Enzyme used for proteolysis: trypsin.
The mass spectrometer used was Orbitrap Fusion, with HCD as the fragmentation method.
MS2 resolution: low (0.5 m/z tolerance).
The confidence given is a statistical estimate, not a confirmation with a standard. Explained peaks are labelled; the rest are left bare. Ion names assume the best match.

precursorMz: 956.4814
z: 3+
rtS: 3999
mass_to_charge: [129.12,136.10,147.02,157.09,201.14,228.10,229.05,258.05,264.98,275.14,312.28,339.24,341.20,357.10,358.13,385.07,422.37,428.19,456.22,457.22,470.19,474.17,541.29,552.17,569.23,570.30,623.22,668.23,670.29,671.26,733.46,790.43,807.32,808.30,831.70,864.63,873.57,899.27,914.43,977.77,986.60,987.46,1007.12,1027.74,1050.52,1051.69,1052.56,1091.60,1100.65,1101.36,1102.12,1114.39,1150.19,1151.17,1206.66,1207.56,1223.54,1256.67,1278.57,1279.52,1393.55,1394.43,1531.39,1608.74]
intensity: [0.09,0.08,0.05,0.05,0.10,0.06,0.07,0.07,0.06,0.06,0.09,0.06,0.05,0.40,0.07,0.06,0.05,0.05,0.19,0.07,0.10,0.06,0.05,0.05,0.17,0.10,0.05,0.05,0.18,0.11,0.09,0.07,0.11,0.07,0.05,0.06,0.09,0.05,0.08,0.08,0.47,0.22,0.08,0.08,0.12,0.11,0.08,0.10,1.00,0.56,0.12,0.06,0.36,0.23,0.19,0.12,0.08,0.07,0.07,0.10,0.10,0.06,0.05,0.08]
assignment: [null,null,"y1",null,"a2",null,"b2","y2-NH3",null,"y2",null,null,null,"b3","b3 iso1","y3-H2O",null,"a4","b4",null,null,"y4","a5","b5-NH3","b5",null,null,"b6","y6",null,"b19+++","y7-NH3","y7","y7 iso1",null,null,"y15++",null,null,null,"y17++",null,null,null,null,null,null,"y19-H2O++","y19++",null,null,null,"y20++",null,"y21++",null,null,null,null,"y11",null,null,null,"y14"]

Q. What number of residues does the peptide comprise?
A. Its length is 25 residues.

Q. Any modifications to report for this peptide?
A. No.

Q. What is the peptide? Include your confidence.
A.
#1 VEQVLVPMPEHSELEIDDHPVAQQK [0.99]

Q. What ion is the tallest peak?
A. The ion y19++ gives the peak at m/z 1100.65; it corresponds to the last 19 residues (PMPEHSELEIDDHPVAQQK), charge 2+.

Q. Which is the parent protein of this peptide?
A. Uncharacterized protein LOC735156 isoform X1 (dlgap5.L, A0A8J1LF02), residues 440 to 464; number of other genes with the same peptide: 1.

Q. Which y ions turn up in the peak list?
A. y1, y2, y4, y6, y7, y11, y14, y15, y17, y19, y20 and y21.

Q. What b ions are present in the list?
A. b2, b3, b4, b5, b6 and b19.